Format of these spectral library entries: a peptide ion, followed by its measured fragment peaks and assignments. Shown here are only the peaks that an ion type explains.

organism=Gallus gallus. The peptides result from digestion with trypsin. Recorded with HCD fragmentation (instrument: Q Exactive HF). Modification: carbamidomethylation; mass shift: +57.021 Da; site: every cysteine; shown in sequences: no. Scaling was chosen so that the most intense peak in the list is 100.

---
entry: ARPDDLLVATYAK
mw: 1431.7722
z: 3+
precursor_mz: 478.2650
MZ: [781.419, 765.452, 753.427, 668.335, 652.366, 640.342, 555.252, 553.298, 535.291, 482.261, 440.226, 407.191, 381.215, 336.157, 328.115, 318.145, 272.161, 265.119, 254.151, 237.124, 235.108, 228.147, 218.150, 213.161, 211.120, 207.113, 201.124, 200.140, 185.165, 173.093, 171.113, 155.081, 147.113, 143.118, 136.076, 130.086, 129.102]
rel: [34, 4, 15, 72, 36, 6, 100, 39, 7, 18, 7, 5, 19, 10, 6, 13, 9, 8, 8, 13, 6, 10, 33, 6, 11, 5, 10, 7, 11, 5, 15, 6, 32, 14, 83, 19, 34]
annotation: ["b7", "y7", "a7", "b6", "y6", "a6", "b5", "y5", "y5-H2O", "y4", "b4", "internal ATYA", "y3", "internal ATY", "internal PDD", "internal ATY-H2O", "internal VAT", "internal TY", "internal VAT-H2O", "internal TY-CO", "internal YA", "b2", "y2", "internal LV", "b2-NH3", "internal YA-CO", "y2-NH3", "y2-H2O", "internal LV-CO", "internal AT", "internal VA", "internal AT-H2O", "y1", "internal VA-CO", "imm. Y", "y1-NH3", "y1-H2O"]
Match probability: 99%

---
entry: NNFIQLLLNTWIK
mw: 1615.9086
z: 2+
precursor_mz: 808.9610
MZ: [1241.764, 1128.680, 1111.656, 1000.620, 887.537, 774.454, 472.217, 376.162, 359.134, 341.220, 288.134, 262.119, 242.150, 229.093, 228.135, 227.176, 212.067, 200.140, 199.181, 159.092, 147.113, 130.086, 129.102, 120.081]
rel: [4, 6, 4, 5, 5, 5, 4, 17, 4, 8, 3, 4, 4, 22, 6, 10, 5, 4, 16, 4, 8, 4, 8, 100]
annotation: ["y10", "y9", "y9-NH3", "y8", "y7", "y6", "b4-NH3", "b3", "b3-NH3", "internal LLN", "internal TW", "internal NF", "internal IQ", "b2", "internal LN", "internal LL", "b2-NH3", "internal LN-CO", "internal LL-CO", "imm. W", "y1", "y1-NH3", "y1-H2O", "imm. F"]
Match probability: 99%

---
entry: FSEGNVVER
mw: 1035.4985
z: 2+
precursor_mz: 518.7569
MZ: [889.437, 871.420, 802.405, 784.398, 673.362, 616.342, 403.230, 346.142, 304.163, 235.108, 207.113, 175.119, 158.092, 120.081]
rel: [11, 1, 11, 2, 11, 3, 5, 1, 3, 6, 19, 11, 2, 100]
annotation: ["y8", "y8-H2O", "y7", "y7-H2O", "y6", "y5", "y3", "b3-H2O", "y2", "b2", "a2", "y1", "y1-NH3", "imm. F"]
Match probability: 99%

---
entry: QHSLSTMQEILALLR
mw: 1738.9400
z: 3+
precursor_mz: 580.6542
MZ: [1042.457, 955.596, 827.536, 698.492, 654.321, 636.311, 585.409, 472.324, 449.218, 401.287, 298.213, 288.203, 271.177, 266.124, 175.119, 158.092]
rel: [12, 17, 41, 46, 25, 27, 100, 77, 12, 23, 15, 25, 15, 13, 83, 12]
annotation: ["b9", "y8", "y7", "y6", "b6", "b6-H2O", "y5", "y4", "b4-NH3", "y3", "internal ILA", "y2", "y2-NH3", "b2", "y1", "y1-NH3"]
Match probability: 99%

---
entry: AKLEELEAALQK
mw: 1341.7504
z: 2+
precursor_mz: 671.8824
MZ: [1143.625, 1068.585, 1030.543, 955.508, 901.500, 813.428, 772.459, 659.371, 530.331, 459.292, 442.266, 388.255, 385.206, 372.175, 314.171, 313.224, 295.213, 275.171, 272.123, 258.144, 257.162, 200.139, 183.113, 147.113, 130.086, 129.102]
rel: [10, 2, 10, 3, 6, 2, 5, 4, 5, 4, 2, 6, 2, 4, 1, 7, 6, 7, 1, 8, 5, 23, 4, 13, 7, 100]
annotation: ["y10", "b10", "y9", "b9", "y8", "b7", "y7", "y6", "y5", "y4", "b4", "y3", "internal LEAA", "internal LEE", "internal LEA", "b3", "b3-H2O", "y2", "internal EAA", "y2-NH3", "y2-H2O", "b2", "b2-NH3", "y1", "y1-NH3", "y1-H2O"]
Match probability: 99%